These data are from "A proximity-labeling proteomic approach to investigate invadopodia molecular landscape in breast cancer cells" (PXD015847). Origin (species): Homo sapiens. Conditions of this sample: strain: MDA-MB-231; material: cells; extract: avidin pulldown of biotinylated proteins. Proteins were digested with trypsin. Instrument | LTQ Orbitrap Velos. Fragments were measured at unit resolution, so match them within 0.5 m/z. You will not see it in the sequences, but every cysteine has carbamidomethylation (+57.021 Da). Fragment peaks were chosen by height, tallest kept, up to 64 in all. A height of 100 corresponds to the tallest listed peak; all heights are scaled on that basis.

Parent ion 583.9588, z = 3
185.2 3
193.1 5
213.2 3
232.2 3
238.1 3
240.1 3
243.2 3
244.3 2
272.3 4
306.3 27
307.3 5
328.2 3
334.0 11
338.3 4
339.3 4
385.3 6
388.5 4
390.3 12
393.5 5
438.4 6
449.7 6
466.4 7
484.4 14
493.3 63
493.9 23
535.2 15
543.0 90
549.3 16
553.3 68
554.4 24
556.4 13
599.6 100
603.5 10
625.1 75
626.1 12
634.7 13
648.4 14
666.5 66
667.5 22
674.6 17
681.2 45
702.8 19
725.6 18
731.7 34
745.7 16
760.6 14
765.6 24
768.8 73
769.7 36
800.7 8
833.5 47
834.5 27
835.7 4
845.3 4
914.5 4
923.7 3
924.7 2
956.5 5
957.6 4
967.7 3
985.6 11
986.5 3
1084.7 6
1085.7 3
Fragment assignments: 390.3 = y3 +TNR, 553.3 = y4 +Y, 666.5 = y5 +L, 334.0 = y5 2+, 765.6 = y6 +V, 914.5 = b8, 985.6 = b9 +A, 493.3 = b9 2+, 1084.7 = b10 +V, 543.0 = b10 2+, 599.6 = b11 2+ +L, 681.2 = b12 2+ +Y, 535.2 = y4-H2O, 648.4 = y5-H2O, 484.4 = b9-H2O 2+, 731.7 = y13 2+ or b13 2+, 667.5 = y5 iso1, 986.5 = b9 iso1, 1085.7 = b10 iso1
Sequences that fit:
1) KCADPDLNAVLYTNR: 99%
Modifications: only the fixed ones
Elemental formula: C74H120N22O25S
Monoisotopic mass: 1748.8516 Da
Precursor error: +1.7 ppm
Explained intensity: 50%
Protein: Tetratricopeptide repeat protein 4 (TTC4, O95801)
Residues: 109-123
Measured neutral mass: 1748.855 Da
Order taken from the database: K1-N8, T13-R15